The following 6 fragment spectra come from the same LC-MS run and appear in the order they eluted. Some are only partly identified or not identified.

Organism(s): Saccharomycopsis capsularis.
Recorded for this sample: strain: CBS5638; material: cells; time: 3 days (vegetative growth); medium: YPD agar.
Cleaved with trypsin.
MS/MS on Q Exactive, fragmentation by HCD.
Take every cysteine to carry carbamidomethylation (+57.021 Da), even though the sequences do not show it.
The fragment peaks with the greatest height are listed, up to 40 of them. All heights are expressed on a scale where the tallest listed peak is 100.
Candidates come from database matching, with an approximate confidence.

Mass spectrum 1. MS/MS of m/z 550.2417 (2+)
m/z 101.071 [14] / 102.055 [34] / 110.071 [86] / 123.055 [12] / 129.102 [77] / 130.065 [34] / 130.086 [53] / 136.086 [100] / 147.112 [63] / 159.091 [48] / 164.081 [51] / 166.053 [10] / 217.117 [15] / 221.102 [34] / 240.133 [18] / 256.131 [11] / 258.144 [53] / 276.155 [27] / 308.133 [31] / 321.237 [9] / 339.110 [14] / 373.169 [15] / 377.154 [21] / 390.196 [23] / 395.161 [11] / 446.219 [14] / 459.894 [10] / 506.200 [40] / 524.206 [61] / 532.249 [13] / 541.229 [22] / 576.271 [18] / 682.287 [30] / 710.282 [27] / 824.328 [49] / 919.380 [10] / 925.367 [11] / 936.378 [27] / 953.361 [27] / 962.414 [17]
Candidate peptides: unidentified

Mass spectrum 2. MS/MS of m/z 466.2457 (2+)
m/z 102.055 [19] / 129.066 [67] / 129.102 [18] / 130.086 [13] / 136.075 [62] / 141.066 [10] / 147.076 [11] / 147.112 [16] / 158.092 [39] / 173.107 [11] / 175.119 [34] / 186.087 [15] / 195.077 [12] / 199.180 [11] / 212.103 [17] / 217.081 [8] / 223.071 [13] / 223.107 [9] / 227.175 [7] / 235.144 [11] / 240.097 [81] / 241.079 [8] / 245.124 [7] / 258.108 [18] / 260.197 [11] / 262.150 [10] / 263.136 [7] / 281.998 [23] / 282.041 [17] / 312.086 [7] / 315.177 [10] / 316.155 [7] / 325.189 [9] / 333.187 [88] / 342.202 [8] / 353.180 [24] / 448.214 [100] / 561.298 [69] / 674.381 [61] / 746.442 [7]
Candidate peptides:
1. EQLLDASR [0.98]
Monoisotopic mass: 930.4771 Da
Precursor error: -0.2 ppm
Residues the ladder does not order: E1-Q2
Ions assigned:
448.214	y_4
333.187	y_3
240.097	b_2-H2O
561.298	y_5
674.381	y_6
158.092	y_1-NH3
175.119	y_1
353.180	b_3-H2O
102.055	a_1
258.108	b_2
199.180	int LL-CO
262.150	y_2
315.177	y_3-H2O
342.202	int LLD
241.079	b_2-NH3
227.175	int LL
245.124	y_2-NH3

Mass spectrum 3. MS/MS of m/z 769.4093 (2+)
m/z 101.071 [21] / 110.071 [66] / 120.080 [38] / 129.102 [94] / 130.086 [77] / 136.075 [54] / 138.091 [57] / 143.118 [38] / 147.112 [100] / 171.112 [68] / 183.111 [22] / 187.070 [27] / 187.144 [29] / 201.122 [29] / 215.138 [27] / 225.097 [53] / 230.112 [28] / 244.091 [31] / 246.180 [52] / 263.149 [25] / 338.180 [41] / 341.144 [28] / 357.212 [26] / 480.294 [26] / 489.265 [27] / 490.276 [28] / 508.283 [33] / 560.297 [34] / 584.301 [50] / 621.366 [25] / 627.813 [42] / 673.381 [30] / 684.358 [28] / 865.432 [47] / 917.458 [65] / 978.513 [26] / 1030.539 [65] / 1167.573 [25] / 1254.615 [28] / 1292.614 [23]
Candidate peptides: no confident match

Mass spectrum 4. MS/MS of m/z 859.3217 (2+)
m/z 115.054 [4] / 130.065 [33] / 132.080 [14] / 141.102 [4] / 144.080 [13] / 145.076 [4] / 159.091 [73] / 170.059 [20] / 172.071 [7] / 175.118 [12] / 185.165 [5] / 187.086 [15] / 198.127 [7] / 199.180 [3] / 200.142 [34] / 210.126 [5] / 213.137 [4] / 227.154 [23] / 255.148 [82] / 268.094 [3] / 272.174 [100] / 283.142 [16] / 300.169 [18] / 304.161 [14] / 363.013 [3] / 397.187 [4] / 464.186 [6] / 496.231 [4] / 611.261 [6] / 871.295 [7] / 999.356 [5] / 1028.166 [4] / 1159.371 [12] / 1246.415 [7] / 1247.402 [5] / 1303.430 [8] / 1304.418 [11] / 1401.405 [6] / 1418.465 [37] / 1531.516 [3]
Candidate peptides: unknown

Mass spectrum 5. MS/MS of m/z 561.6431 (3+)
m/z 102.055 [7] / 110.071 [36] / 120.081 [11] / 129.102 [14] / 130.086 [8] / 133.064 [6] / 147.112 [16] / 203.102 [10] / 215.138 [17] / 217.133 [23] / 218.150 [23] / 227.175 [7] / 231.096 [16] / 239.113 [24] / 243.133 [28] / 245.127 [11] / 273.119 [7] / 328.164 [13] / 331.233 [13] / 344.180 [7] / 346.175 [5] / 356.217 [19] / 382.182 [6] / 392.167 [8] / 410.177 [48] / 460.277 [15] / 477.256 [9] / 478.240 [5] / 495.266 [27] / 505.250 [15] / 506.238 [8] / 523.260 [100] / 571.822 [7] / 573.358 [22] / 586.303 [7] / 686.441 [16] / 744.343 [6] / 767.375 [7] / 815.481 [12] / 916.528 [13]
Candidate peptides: unknown

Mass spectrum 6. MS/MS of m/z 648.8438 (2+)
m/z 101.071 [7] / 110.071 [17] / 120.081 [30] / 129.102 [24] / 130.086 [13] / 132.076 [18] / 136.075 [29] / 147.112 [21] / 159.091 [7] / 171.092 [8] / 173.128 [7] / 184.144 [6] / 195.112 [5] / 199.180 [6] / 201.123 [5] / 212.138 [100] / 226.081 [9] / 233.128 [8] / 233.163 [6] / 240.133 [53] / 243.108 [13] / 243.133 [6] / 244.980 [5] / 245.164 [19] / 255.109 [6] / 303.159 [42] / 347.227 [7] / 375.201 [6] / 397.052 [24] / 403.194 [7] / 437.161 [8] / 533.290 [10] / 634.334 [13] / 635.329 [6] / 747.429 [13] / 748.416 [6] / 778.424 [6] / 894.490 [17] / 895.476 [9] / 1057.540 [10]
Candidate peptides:
1. NQYLIEELFK [0.65]
Ions assigned:
120.081	imm(F)
136.075	imm(Y)
129.102	y_1-H2O
147.112	y_1
243.108	b_2
130.086	y_1-NH3
226.081	b_2-NH3
101.071	imm(Q)
778.424	y_6